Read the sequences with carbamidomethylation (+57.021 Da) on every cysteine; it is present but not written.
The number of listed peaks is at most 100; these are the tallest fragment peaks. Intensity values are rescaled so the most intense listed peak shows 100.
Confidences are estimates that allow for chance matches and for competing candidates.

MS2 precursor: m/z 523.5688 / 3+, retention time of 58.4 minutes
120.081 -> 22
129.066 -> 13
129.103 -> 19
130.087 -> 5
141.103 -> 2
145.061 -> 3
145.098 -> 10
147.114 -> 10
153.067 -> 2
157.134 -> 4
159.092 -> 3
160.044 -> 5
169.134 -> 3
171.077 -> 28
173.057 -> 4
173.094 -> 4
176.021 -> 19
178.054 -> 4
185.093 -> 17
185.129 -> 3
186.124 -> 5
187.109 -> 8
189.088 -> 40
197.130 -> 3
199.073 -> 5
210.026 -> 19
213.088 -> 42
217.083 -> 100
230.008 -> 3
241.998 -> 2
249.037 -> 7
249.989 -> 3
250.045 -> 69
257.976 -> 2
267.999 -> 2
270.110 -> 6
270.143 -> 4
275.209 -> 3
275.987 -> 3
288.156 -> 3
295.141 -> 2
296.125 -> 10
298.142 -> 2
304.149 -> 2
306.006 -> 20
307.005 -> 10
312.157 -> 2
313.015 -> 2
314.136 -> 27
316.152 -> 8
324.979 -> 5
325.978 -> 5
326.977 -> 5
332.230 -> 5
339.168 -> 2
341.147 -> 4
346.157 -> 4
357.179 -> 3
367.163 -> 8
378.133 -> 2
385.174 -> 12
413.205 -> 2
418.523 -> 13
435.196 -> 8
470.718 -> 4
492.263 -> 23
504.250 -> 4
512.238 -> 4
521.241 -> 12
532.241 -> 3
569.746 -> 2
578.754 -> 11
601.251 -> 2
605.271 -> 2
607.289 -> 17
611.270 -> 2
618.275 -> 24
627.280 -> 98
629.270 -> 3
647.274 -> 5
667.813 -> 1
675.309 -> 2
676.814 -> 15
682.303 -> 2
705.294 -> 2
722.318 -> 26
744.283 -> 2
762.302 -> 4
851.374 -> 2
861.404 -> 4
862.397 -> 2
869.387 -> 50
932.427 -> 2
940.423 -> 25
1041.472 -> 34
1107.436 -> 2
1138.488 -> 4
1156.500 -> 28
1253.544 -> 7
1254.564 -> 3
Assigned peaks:
- y1 +K, 147.114
- y2 +K, 275.209
- y3 +G, 332.230
- y4 +C, 492.263
- y5 +D, 607.289
- y5^2+, 304.149
- y6 +D, 722.318
- y7 +F, 869.387
- y7^2+, 435.196
- y8 +A, 940.423
- y8^2+, 470.718
- y9 +T, 1041.472
- y9^2+, 521.241
- y10 +D, 1156.500
- y10^2+, 578.754
- y11 +P, 1253.544
- y11^2+, 627.280
- y11^3+, 418.523
- y12^2+ +V, 676.814
- b2 +TD, 217.083
- b3 +V, 316.152
- b4 +P, 413.205
- y1-H2O, 129.103
- y1-NH3, 130.087
- y5-H2O^2+, 295.141
- y6-NH3, 705.294
- y7-H2O, 851.374
- y9-H2O^2+, 512.238
- y10-H2O, 1138.488
- y10-H2O^2+, 569.746
- y11-H2O^2+, 618.275
- y12-H2O^2+, 667.813
- b2-H2O, 199.073
- b3-H2O, 298.142
- b6-H2O, 611.270
- b7-H2O, 682.303
- a2, 189.088
- a3, 288.156
- internal TA-CO, 145.098
- internal VP-CO, 169.134
- internal TA, 173.094
- internal PD-CO, 185.093
- internal GK, 186.124
- internal VP, 197.130
- internal PD, 213.088
- internal PDT-H2O, 296.125
- internal DVP, 312.157
- internal PDT, 314.136
- internal CGK, 346.157
- internal FDD, 378.133
- internal PDTA, 385.174
- internal PDTAF, 532.241
- internal PDTAFD, 647.274
- F immonium, 120.081
Proposed peptide: TDVPDTAFDDCGKK
Certainty: very strong
Formula: C65H101N17O26S | Backbone bonds with an ion: 12 of 13

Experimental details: Proteolysis: trypsin. Instrument of acquisition: Q Exactive.